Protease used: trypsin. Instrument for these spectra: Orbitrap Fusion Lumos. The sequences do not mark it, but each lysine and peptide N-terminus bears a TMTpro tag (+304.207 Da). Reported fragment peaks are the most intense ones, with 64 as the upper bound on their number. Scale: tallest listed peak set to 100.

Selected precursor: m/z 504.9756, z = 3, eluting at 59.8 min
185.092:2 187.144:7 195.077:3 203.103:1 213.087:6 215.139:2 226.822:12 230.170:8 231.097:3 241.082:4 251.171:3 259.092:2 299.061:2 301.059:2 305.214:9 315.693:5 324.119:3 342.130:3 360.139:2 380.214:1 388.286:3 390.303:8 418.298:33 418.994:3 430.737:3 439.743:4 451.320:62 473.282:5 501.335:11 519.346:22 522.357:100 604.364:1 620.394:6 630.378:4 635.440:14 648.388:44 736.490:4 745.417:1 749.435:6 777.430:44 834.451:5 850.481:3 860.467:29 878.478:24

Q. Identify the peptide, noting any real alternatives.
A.
* ITEETLAK | 99%

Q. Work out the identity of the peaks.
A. int. TL-CO 187.144 | int. TE-CO 203.103 | int. TE-H2O 213.087 | int. TL 215.139 | int. TE 231.097 | int. EE-H2O 241.082 | int. EE 259.092 | cleaved tag 305.214 | int. TEE-H2O 342.130 | int. TEE 360.139 | a1+ 390.303 | b1+ 418.298 | y1+ 451.320 | b2-H2O+ 501.335 | b2+ 519.346 | y2+ 522.357 | a3+ 620.394 | b3-H2O+ 630.378 | y3+ 635.440 | b3+ 648.388 | y4+ 736.490 | a4+ 749.435 | b4+ 777.430 | a5+ 850.481 | b5-H2O+ 860.467 | b5+ 878.478

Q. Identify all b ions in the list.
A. b1, b2, b3, b4 and b5.